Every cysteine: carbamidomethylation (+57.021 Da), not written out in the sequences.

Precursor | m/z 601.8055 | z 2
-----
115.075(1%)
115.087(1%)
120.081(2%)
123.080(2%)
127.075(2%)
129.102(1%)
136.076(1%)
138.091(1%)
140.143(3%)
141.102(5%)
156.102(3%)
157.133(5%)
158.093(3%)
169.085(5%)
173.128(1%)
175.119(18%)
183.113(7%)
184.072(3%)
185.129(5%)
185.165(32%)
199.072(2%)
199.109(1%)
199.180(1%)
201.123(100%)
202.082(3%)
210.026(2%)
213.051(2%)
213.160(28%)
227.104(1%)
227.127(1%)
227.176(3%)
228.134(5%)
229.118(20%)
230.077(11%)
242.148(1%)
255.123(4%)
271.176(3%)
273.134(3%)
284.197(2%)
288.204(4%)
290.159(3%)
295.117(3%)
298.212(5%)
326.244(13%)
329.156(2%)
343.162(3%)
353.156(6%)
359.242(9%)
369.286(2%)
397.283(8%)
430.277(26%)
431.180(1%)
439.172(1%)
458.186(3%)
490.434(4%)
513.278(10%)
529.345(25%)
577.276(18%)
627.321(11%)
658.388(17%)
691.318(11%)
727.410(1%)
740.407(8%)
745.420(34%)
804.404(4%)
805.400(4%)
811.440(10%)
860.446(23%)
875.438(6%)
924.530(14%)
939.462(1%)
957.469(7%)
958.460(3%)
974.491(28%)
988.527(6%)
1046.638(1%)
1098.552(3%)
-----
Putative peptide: DLNDSEVAALR
Confidence: 99%
PTMs: none; Elemental formula: C49H83N15O20; Calculated mass: 1201.5939 Da; Precursor error: +2.1 ppm; Matched intensity: 56%; Cleavages seen: 9 of 10; Protein match: Small ribosomal subunit protein uS13 (rpsM, Q31L28); Location: 47-57; Measured neutral mass: 1201.596 Da
Peaks accounted for: 175.119 (y(1)+); 288.204 (y(2)+); 359.242 (y(3)+); 430.277 (y(4)+); 529.345 (y(5)+); 658.388 (y(6)+); 745.420 (y(7)+); 860.446 (y(8)+); 974.491 (y(9)+); 229.118 (b(2)+); 343.162 (b(3)+); 458.186 (b(4)+); 158.093 (y(1)-NH3+); 271.176 (y(2)-NH3+); 727.410 (y(7)-H2O+); 957.469 (y(9)-NH3+); 201.123 (a(2)+); 157.133 (internal-AL-CO); 185.129 (internal-AL); 202.082 (internal-ND-CO); 228.134 (internal-LN); 230.077 (internal-ND); 242.148 (internal-VAA); 431.180 (internal-DSEV)

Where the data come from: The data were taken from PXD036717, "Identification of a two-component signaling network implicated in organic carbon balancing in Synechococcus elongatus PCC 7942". The material is from Synechococcus elongatus PCC 7942 = FACHB-805. The sample: strain: PCC 7942; material: cells; genotype: sucrose export strain (CscB-SPS); extract: streptavidin-enriched biotinylated proteins; comparison: ManS-APEX2 bait versus parent strain without fusion. Peptides were generated by digestion with trypsin. Instrument = Q Exactive. The software merged each recognised isotope cluster into one peak at charge 1.